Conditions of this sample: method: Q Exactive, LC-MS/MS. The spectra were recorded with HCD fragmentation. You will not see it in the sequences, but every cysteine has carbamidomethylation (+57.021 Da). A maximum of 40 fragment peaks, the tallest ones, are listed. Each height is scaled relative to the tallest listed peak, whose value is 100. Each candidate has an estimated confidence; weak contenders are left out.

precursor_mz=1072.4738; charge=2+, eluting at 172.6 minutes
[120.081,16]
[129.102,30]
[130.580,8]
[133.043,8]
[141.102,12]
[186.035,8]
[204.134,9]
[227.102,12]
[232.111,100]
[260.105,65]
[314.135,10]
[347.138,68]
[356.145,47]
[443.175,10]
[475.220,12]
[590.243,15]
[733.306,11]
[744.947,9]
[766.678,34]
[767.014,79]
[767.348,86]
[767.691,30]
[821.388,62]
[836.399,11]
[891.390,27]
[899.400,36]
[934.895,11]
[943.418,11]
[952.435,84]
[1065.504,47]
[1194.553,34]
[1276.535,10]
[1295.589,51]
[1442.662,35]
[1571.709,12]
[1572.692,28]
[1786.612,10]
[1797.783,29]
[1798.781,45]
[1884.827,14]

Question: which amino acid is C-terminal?
F, phenylalanine.

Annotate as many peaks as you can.
120.081	immonium F
133.043	a_1+
227.102	PE internal
232.111	a_2+
260.105	b_2+
314.135	SPE internal
347.138	b_3+
356.145	PEE internal
443.175	SPEE internal
475.220	TEIM internal
821.388	y_6+
899.400	y_14++
952.435	y_7+
1065.504	y_8+
1194.553	y_9+
1295.589	y_10+
1442.662	y_11+
1571.709	y_12+
1797.783	y_14+
1798.781	y_14+ iso1
1884.827	y_15+

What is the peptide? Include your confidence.
CVSPEEFTEIMNQREQF [99%]

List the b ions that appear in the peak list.
b2 and b3.

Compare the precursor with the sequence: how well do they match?
m/z calculated: 1072.4748. Resulting error: -0.9 ppm.

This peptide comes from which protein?
Hydroxymethylglutaryl-CoA synthase, mitochondrial (HMGCS2, P54868), residues 454 to 470.

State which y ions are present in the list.
y6, y7, y8, y9, y10, y11, y12, y14 and y15.